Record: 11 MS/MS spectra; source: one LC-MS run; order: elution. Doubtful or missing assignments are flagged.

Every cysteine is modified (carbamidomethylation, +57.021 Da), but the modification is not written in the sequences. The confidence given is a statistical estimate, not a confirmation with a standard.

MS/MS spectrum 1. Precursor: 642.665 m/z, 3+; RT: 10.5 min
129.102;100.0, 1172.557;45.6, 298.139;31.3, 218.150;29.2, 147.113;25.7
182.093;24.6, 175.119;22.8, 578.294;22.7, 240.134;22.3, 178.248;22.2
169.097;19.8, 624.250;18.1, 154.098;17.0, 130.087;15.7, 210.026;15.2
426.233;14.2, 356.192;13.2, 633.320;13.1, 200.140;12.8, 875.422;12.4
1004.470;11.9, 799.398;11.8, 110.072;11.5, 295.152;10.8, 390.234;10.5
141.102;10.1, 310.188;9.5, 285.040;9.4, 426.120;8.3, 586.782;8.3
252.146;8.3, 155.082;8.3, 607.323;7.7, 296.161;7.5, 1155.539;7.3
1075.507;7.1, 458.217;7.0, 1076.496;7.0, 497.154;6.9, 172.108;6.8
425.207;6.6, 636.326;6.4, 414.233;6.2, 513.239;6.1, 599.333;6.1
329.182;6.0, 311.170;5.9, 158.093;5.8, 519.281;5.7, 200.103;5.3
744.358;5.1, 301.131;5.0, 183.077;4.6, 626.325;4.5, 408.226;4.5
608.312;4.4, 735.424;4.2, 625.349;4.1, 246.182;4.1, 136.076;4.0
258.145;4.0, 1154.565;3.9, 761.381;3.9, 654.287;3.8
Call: QAKPAEKPAENQNESGVK isolated at M+1 (0.99)
What each peak is:
y1-18 129.10
y11 1172.56
PAE internal 298.14
y1 147.11
b2-18 182.09
b5-17(2+) 240.13
y1-17 130.09
KPAE internal 426.23
y6 633.32
y8 875.42
y9 1004.47
y15(2+) 799.40
y4 390.23
b3-18 310.19
y11(2+) 586.78
b6-18 607.32
y11-17 1155.54
y10 1075.51
a2 172.11
precursor-18(3+) 636.33
AEK internal 329.18
b3-17 311.17
y5 519.28
b2 200.10
y7-17 744.36
b2-17 183.08
b4-17 408.23
b6-17 608.31
b7-18 735.42
y2 246.18
y7 761.38
PAENQN internal 654.29

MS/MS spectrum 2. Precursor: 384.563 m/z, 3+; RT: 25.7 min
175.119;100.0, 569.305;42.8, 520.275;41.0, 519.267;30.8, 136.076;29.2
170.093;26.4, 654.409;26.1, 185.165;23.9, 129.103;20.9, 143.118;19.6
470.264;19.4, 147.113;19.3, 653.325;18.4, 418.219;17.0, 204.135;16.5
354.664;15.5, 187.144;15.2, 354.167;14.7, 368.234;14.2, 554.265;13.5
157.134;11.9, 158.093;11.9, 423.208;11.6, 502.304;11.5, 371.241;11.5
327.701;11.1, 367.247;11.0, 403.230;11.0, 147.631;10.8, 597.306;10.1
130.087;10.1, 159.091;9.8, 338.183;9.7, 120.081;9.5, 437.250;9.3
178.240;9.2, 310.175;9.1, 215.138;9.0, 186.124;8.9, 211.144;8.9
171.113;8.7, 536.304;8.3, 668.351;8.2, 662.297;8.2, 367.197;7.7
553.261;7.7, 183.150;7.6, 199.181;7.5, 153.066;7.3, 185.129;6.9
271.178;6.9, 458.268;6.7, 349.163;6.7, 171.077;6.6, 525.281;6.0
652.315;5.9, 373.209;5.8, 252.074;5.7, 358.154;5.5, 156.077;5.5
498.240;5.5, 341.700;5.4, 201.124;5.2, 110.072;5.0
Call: RHELLVIDR isolated at M+1 (0.80)
What each peak is:
y1 175.12
b4-17 13C 520.28
b4-17 519.27
y1-17 158.09
b3 423.21
y4 502.30
y3 403.23
b4 536.30
imm(H) 110.07

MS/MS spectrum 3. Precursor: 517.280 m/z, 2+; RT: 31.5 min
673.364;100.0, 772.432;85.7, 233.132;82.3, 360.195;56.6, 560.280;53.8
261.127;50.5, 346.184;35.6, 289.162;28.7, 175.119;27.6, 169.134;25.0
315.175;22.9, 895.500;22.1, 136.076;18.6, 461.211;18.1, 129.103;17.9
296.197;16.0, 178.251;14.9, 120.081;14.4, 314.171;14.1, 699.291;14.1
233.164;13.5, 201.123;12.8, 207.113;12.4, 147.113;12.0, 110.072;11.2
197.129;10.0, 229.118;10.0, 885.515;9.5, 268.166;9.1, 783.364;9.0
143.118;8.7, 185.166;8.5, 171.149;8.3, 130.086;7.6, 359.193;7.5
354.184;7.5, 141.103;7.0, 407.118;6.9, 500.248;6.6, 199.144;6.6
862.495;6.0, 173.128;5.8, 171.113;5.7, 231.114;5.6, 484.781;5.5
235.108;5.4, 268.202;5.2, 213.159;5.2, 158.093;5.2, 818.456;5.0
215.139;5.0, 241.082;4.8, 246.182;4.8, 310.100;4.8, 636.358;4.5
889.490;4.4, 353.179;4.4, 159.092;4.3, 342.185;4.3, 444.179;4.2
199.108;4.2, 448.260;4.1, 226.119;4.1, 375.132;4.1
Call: M(+15.99)LVIVDNGR isolated at M+1 (0.99)
Source protein: BREX-3 system P-loop-containing protein BrxF (Moth_0637, Q2RKS4)
What each peak is:
y6 673.36
y7 772.43
a2 233.13
b3 360.20
y5 560.28
b2 261.13
y3 346.18
y1 175.12
y4 461.21
b3-64 296.20
b2-64 197.13
y8 885.52
LV-28 internal 185.17
precursor-64(2+) 484.78
LV internal 213.16
y1-17 158.09
b3-18 342.19

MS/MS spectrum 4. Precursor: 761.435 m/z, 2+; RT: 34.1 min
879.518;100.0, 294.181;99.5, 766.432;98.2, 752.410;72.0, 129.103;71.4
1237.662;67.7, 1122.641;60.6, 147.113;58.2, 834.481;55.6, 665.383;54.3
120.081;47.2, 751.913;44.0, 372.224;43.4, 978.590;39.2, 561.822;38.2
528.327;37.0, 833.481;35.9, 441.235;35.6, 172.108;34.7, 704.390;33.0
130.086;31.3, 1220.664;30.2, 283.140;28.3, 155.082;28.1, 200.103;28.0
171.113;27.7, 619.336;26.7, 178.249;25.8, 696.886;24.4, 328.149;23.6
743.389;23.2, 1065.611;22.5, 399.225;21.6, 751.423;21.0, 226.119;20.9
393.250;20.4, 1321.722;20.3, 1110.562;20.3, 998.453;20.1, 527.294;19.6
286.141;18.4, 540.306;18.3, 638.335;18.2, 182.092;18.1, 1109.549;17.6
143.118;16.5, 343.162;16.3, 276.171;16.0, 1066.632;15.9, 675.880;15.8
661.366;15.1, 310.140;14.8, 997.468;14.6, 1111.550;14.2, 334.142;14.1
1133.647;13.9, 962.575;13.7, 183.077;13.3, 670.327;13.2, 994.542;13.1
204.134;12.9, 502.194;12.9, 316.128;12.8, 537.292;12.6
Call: IGIDGSVLTHRPAGK isolated at M+1 (0.99)
What each peak is:
y8 879.52
y7 766.43
y1-18 129.10
y12 1237.66
y11 1122.64
y1 147.11
y6 665.38
y4 372.22
y9 978.59
y11(2+) 561.82
y5 528.33
y14(2+) 704.39
y1-17 130.09
b2 171.11
y12(2+) 619.34
y10 1065.61
b4 399.23
PAG internal 226.12
GID internal 286.14
a2 143.12
GIDG internal 343.16
y13(2+) 675.88
y2 204.13

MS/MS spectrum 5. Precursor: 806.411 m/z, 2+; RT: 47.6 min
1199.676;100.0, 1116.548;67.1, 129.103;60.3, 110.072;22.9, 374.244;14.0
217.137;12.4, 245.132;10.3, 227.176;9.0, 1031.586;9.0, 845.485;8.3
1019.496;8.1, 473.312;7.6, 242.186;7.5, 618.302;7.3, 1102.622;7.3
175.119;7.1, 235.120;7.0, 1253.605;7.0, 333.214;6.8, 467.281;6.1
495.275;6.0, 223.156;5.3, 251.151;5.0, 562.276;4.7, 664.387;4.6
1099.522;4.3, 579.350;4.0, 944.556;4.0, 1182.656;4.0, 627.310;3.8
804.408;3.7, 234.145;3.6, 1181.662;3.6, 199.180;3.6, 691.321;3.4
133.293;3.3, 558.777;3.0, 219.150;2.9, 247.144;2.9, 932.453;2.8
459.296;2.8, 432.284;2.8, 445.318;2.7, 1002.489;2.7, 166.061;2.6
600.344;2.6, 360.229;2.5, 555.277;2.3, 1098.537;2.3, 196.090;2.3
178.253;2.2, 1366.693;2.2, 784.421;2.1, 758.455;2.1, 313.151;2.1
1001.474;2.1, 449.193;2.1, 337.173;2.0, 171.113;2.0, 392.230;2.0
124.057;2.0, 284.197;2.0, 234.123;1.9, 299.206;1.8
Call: MIIHPSQIEICNR isolated at M+1 (0.99)
Source protein: Citrate lyase (Moth_0400, Q2RLF5)
What each peak is:
y9 1116.55
imm(H) 110.07
a2 217.14
b2 245.13
y8 1019.50
y10-18(2+) 618.30
y1 175.12
y10 1253.61
a4 467.28
b4 495.28
y4 562.28
y9-17 1099.52
y10(2+) 627.31
y6 804.41
y5 691.32
y9(2+) 558.78
PSQIE internal 555.28
y9-18 1098.54
y11 1366.69
PSQ internal 313.15
y3 449.19

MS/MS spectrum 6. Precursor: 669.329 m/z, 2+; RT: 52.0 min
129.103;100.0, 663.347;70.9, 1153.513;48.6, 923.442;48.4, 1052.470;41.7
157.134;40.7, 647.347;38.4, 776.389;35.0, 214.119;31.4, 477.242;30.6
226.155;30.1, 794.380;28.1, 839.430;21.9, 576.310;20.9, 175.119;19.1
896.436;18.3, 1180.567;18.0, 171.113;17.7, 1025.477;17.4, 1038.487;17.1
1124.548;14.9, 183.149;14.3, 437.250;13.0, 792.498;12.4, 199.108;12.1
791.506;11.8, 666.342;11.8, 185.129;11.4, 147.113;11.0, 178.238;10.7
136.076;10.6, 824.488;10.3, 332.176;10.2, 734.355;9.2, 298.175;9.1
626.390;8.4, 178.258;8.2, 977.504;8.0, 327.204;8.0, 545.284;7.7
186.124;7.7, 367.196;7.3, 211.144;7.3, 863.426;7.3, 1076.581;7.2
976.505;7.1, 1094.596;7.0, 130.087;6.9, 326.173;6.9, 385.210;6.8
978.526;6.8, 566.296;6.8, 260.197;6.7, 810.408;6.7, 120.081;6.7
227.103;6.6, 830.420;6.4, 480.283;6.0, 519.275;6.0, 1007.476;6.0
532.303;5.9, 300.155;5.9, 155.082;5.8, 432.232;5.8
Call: VNVETEFGSEVK (0.90)
What each peak is:
y1-18 129.10
b2 214.12
y8 896.44
y9 1025.48
y10 1124.55
y6 666.34
y1 147.11
a2 186.12
y1-17 130.09
imm(F) 120.08
y5 519.28
y9-18 1007.48

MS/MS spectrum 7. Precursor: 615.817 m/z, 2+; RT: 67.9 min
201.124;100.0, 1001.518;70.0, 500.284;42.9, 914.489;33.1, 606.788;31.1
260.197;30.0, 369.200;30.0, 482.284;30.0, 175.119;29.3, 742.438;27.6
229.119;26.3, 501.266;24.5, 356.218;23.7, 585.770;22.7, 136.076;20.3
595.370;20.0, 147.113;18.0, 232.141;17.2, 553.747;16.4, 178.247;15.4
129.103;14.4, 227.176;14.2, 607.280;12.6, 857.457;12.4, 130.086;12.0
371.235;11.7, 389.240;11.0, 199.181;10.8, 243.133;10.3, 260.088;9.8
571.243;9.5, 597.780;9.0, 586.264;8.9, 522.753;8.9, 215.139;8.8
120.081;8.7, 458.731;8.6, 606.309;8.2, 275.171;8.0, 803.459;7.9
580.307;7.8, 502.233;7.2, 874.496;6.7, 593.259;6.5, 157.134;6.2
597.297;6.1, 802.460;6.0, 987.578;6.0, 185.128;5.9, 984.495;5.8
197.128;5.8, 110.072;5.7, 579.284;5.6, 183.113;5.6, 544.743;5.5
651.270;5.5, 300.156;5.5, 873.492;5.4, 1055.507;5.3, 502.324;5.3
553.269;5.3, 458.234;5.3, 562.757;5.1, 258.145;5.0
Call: DLSGDFLLHGR isolated at M+1 (0.99)
What each peak is:
a2 201.12
y9 1001.52
y8 914.49
y3 369.20
y4 482.28
y1 175.12
y6 742.44
b2 229.12
y9(2+) 501.27
y5 595.37
y2 232.14
LL internal 227.18
y7 857.46
LL-28 internal 199.18
SGD internal 260.09
imm(F) 120.08
precursor-18(2+) 606.31
y9-17 984.50
imm(H) 110.07
LSG internal 258.15

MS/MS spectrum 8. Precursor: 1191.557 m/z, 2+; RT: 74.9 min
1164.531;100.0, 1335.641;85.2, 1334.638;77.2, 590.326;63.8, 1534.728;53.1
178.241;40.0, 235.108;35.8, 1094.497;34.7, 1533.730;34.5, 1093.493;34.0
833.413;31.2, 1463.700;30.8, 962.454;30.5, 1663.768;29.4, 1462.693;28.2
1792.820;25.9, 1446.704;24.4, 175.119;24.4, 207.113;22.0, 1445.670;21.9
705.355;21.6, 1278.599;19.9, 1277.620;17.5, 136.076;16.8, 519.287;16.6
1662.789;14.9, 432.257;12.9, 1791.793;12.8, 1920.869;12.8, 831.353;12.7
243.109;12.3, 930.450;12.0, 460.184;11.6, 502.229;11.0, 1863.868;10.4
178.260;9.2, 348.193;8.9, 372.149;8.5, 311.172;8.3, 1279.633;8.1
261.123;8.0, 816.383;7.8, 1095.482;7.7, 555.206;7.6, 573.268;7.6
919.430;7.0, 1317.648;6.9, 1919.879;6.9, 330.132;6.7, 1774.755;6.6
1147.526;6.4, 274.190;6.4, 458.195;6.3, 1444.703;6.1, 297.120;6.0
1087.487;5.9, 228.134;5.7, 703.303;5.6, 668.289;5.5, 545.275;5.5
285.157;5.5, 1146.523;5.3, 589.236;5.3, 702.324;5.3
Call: YALNGAEEAQGIAMEQDASGTVR isolated at M+1 (0.90) / YALN(+0.98)GAEEAQGIAMEQDASGTVR (0.10)
Deamidation and a 13C precursor both add about 1 Da.
What each peak is for the first candidate:
y11 1164.53
y13 13C 1335.64
y13 1334.64
y6 590.33
y15 13C 1534.73
b2 235.11
y10 13C 1094.50
y15 1533.73
y10 1093.49
y8 833.41
y14 13C 1463.70
y9 962.45
y14 1462.69
y1 175.12
a2 207.11
y14-17 1445.67
y7 705.36
y12 1277.62
imm(Y) 136.08
y5 519.29
y16 1662.79
y4 432.26
b17 1791.79
y19 13C 1920.87
b8-17 831.35
NGA internal 243.11
AMEQ internal 460.18
b5-17 502.23
b3 348.19
NGAE internal 372.15
y8-17 816.38
b6-17 573.27
b9 919.43
y19 1919.88
AEE internal 330.13
b17-17 1774.76
y11-18 13C 1147.53
y2 274.19
y14-18 1444.70
b11-17 1087.49
LN internal 228.13
LNG internal 285.16
y11-18 1146.52

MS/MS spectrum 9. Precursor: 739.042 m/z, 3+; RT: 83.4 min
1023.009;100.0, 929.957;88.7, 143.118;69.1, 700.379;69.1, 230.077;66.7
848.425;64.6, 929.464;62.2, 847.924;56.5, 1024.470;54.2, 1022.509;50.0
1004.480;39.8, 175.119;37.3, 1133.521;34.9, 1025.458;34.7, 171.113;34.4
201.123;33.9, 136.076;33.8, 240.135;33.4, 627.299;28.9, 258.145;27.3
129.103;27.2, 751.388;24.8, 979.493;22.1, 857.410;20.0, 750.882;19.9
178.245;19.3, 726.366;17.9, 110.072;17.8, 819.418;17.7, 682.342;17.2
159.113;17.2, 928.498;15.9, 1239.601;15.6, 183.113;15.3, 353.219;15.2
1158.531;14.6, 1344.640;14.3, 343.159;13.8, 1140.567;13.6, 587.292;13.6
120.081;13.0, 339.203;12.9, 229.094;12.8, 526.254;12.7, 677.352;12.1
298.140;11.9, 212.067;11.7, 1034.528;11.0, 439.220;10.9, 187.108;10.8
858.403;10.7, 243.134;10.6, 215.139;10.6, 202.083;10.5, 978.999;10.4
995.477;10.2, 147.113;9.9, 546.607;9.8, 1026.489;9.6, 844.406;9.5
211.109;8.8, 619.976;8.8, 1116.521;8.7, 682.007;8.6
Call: AVSVYGHFGRPDLDLPWER isolated at M+1 (0.99)
What each peak is:
y17(2+) 13C 1023.01
a2 143.12
y5 700.38
y14(2+) 13C 848.43
y15(2+) 929.46
y14(2+) 847.92
y17(2+) 1022.51
y1 175.12
b2 171.11
imm(Y) 136.08
b3-18 240.14
b3 258.15
y12(2+) 13C 751.39
y16(2+) 13C 979.49
y12(2+) 750.88
imm(H) 110.07
y13(2+) 819.42
y17(3+) 13C 682.34
y7 928.50
y9 1140.57
y4 587.29
imm(F) 120.08
b4-18 339.20
y11(2+) 677.35
y16(2+) 979.00
y8-17 1026.49
y17(3+) 682.01

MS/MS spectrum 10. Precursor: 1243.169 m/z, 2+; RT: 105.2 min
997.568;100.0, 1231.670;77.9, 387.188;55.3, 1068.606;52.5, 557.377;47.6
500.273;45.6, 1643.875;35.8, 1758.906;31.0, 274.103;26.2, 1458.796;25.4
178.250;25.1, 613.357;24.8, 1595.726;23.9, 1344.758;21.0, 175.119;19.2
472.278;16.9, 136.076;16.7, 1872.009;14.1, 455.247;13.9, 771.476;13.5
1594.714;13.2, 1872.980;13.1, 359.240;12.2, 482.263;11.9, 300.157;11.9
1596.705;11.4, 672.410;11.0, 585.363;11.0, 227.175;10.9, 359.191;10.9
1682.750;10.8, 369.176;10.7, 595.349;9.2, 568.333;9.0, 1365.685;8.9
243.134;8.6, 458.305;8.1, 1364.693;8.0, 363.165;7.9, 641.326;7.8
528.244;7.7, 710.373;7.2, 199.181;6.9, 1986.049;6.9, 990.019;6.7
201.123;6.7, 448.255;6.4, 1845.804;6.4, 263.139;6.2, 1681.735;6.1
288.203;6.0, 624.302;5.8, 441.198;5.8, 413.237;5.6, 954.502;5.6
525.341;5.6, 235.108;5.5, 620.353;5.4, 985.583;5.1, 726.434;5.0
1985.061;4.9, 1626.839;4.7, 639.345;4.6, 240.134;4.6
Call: ISGEILLDGQNIYAPEVDVVALR isolated at M+1 (0.99)
What each peak is:
y9 997.57
y11 1231.67
b4 387.19
y10 1068.61
y5 557.38
b5 500.27
y15 1643.88
y16 1758.91
SGE internal 274.10
y13 1458.80
b6 613.36
y12 1344.76
y1 175.12
a5 472.28
imm(Y) 136.08
y7 771.48
y3 359.24
b5-18 482.26
GEI internal 300.16
y6 672.41
a6 585.36
IL internal 227.18
a4 359.19
b4-18 369.18
b6-18 595.35
EI internal 243.13
y4 458.31
IL-28 internal 199.18
y18 13C 1986.05
b2 201.12
y2 288.20
PEVD internal 441.20
GEIL internal 413.24
YA internal 235.11
b7 726.43
y18 1985.06
y15-17 1626.84
b3-18 240.13

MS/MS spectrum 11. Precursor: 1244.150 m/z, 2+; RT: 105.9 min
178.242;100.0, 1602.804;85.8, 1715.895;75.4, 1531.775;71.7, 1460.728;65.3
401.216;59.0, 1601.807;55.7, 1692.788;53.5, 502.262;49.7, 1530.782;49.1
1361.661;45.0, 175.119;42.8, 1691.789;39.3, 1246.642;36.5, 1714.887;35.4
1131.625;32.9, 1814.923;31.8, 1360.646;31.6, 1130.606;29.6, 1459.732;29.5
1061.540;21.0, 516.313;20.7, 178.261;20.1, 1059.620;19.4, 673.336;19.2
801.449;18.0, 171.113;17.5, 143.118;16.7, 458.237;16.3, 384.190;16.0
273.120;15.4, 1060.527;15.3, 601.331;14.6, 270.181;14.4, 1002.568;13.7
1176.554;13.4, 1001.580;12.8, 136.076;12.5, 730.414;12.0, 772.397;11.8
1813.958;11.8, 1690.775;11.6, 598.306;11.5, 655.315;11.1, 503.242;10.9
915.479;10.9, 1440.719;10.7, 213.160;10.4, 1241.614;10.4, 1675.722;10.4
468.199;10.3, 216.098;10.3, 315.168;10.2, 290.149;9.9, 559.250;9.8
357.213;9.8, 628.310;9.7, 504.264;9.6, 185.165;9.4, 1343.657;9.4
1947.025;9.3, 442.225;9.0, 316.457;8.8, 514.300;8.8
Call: GIVSQGMVLAAVDDESLSLVTPER isolated at M+1 (0.99)
Source protein: Methionine--tRNA ligase (metG, Q2RMF2)
What each peak is:
y15 13C 1602.80
y16 13C 1715.90
y13 13C 1460.73
y3 401.22
y15 1601.81
y4 502.26
y1 175.12
y16 1714.89
y10 1130.61
y13 1459.73
b7 673.34
y7 801.45
b2 171.11
a2 143.12
y3-17 384.19
SQG internal 273.12
y5 601.33
b3 270.18
b8 772.40
y17 1813.96
VSQ internal 315.17
b4 357.21

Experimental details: Derived from Moorella thermoacetica ATCC 39073. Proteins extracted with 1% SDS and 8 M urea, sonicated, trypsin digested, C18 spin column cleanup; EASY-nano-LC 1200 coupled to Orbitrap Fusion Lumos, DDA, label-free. Digestion was done with trypsin. Acquisition: HCD on Orbitrap Fusion Lumos.